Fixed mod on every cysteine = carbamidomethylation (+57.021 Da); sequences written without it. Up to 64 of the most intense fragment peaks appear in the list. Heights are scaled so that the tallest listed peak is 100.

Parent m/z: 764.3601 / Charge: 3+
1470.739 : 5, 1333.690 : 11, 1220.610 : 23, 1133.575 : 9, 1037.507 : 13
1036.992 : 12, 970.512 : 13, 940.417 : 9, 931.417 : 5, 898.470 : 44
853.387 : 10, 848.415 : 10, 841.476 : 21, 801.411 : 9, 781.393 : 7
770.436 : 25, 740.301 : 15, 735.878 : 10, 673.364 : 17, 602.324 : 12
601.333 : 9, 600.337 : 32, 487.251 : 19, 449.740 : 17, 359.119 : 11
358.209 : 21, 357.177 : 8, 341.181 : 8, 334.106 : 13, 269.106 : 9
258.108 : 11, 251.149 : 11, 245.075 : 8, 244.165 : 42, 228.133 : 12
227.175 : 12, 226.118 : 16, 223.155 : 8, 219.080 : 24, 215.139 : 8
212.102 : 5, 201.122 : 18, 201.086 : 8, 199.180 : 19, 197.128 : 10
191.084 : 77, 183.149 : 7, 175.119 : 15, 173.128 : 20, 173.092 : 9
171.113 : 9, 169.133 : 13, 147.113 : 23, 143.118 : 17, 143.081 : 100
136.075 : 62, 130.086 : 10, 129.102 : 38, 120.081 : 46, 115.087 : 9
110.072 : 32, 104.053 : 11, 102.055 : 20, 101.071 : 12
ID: SMDENLMHISYEAGILENPK (very strong)
Mods: none | Elemental formula: C98H155N25O34S2 | Theoretical neutral mass: 2290.0610 Da | Mass error: -1.1 ppm | Intensity explained: 66% | Cleavages seen: 15 of 19 | Source protein: Argininosuccinate synthase (ASS1, P00966) | Location: 180-199 | Organism: Homo sapiens | Measured neutral mass: 2290.058 Da | Order not fixed by the main ion series: S1-M2, E4-L6, G14-I15
Peak identities:
- 102.055: E immonium
- 104.053: M immonium
- 110.072: H immonium
- 129.102: y1-18
- 130.086: y1-17
- 136.075: Y immonium
- 143.118: GI-28 internal
- 147.113: y1
- 171.113: GI internal
- 173.092: EA-28 internal
- 173.128: IS-28 internal
- 191.084: a2
- 199.180: IL-28 internal
- 201.086: EA internal
- 201.122: IS internal
- 212.102: NP internal
- 219.080: b2
- 223.155: HI-28 internal
- 227.175: IL internal
- 228.133: NL internal
- 244.165: y2
- 245.075: DE internal
- 251.149: HI internal
- 258.108: EAG internal
- 269.106: MH internal
- 334.106: b3
- 341.181: y3-17
- 357.177: ENL internal
- 358.209: y3
- 359.119: DEN internal
- 487.251: y4
- 600.337: y5
- 735.878: y13^2
- 770.436: y7
- 801.411: y14^2
- 841.476: y8
- 970.512: y9
- 1036.992: y18^2
- 1133.575: y10
- 1220.610: y11
- 1333.690: y12
- 1470.739: y13

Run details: The analysed material came from Homo sapiens. Conditions of this sample: material: liver tissue; method: LC-MS/MS, Q Exactive HF. Frag. method: HCD.